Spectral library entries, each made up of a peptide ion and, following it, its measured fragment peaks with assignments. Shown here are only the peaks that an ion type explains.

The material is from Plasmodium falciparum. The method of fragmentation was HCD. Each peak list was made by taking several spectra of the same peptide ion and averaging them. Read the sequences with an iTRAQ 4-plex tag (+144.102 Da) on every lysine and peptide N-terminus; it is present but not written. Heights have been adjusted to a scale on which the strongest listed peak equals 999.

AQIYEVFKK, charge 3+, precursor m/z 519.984
136.076 612 Imm-Y
145.109 765 cleaved tag
188.151 360 a1
216.147 461 b1
291.216 999 y1
293.114 321 int(YE)
344.206 652 b2
355.745 319 y3++
405.280 501 y4++
429.296 177 a3
457.292 416 b3
551.333 495 y6++
563.414 307 y2
607.875 220 y7++
663.394 172 y8-NH3++
710.483 333 y3
749.397 190 b5
809.552 172 y4
1101.659 180 y6
Est. probability: 99%